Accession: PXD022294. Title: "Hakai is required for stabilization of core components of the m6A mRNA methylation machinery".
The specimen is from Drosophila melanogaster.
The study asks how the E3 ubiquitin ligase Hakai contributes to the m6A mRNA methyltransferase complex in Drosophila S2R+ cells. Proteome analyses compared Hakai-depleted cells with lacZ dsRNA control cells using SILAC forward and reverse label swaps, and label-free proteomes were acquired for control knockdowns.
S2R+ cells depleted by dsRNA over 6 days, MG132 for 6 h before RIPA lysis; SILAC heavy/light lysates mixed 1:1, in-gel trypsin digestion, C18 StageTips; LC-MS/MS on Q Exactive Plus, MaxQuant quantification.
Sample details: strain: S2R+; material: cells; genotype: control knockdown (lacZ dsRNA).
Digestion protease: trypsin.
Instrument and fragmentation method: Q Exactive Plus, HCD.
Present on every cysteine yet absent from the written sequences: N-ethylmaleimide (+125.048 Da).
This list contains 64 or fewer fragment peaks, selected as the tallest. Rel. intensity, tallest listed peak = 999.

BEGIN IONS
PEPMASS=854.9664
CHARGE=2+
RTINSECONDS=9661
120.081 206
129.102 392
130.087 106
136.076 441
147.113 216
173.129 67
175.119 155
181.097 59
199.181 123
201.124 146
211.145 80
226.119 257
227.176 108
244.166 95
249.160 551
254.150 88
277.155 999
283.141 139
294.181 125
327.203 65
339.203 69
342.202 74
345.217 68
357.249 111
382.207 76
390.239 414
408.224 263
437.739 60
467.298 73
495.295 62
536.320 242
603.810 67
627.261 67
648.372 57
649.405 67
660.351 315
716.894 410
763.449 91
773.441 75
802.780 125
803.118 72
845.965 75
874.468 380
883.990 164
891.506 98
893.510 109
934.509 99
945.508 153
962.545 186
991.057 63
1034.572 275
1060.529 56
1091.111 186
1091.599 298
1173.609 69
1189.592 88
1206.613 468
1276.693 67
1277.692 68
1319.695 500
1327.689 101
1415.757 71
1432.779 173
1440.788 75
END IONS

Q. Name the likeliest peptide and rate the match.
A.
1. YLILDEAQNIKNFK, 99%

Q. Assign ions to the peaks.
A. y1 = 147.113; y2 = 294.181; y3 = 408.224; y4 = 536.320; y5 = 649.405; y6 = 763.449; y7 = 891.506; y8 = 962.545; y10 = 1206.613; y10^2 = 603.810; y11 = 1319.695; y11^2 = 660.351; y12 = 1432.779; y12^2 = 716.894; y13^2 = 773.441; b2 = 277.155; b3 = 390.239; b9 = 1060.529; b10 = 1173.609; b12 = 1415.757; y1-H2O = 129.102; y1-NH3 = 130.087; y7-NH3^2 = 437.739; y8-NH3 = 945.508; y10-NH3 = 1189.592; a2 = 249.160; precursor-H2O^2 = 845.965; internal LI-CO = 199.181; internal LI = 227.176; internal ILD = 342.202; immonium F = 120.081; immonium Y = 136.076